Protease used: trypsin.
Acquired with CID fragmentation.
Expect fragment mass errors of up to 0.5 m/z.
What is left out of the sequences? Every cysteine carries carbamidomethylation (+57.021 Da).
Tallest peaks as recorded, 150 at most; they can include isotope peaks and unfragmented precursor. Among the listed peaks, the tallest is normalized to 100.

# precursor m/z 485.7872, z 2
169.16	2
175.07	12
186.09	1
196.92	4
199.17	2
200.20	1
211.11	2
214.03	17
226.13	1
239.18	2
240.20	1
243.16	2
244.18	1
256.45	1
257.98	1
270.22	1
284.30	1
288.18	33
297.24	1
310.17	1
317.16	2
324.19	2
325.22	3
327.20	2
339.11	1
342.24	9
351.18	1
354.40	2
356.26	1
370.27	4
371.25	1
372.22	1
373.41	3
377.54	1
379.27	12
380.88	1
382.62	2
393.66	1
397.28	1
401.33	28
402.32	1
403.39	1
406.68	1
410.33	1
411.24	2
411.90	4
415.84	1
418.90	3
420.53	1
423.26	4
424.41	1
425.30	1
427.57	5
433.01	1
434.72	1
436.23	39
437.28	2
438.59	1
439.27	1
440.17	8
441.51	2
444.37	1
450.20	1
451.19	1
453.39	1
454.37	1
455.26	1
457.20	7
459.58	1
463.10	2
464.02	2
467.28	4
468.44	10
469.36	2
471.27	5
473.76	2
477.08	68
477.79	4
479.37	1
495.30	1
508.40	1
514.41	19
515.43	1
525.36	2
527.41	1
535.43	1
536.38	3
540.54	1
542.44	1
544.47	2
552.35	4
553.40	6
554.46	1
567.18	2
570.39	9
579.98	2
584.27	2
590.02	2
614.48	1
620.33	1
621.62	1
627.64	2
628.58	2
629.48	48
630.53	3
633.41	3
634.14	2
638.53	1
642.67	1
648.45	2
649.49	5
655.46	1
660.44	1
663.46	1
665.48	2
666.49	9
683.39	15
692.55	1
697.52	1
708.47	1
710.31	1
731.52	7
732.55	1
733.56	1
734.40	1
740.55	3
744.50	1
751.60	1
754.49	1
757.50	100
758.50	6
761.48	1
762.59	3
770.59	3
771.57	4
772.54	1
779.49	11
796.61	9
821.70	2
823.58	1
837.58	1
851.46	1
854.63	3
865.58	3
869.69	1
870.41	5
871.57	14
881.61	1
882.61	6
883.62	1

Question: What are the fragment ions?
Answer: 757.50 is y6; 477.08 is parent-H2O(2+); 629.48 is y5; 436.23 is y7(2+); 288.18 is y2; 401.33 is y3; 514.41 is y4; 214.03 is b2; 683.39 is b6; 871.57 is y7; 379.27 is y6(2+); 175.07 is y1; 779.49 is b7-NH3; 342.24 is b3; 570.39 is b5; 796.61 is b7; 666.49 is b6-NH3; 440.17 is b4-NH3; 457.20 is b4; 758.50 is y6 M+1; 553.40 is b5-NH3; 552.35 is b5-H2O; 740.55 is y6-NH3; 630.53 is y5 M+1; 325.22 is b3-NH3; 665.48 is b6-H2O; 515.43 is y4 M+1; 402.32 is y3 M+1; 554.46 is b5-NH3 M+1

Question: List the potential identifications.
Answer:
- VNQDLIIR (0.99)

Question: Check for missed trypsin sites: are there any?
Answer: The peptide contains none.

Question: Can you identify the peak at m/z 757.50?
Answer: For m/z 757.50, the assignment is y6: the last 6 residues (QDLIIR), charge 1+.

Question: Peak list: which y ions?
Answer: y1, y2, y3, y4, y5, y6 and y7.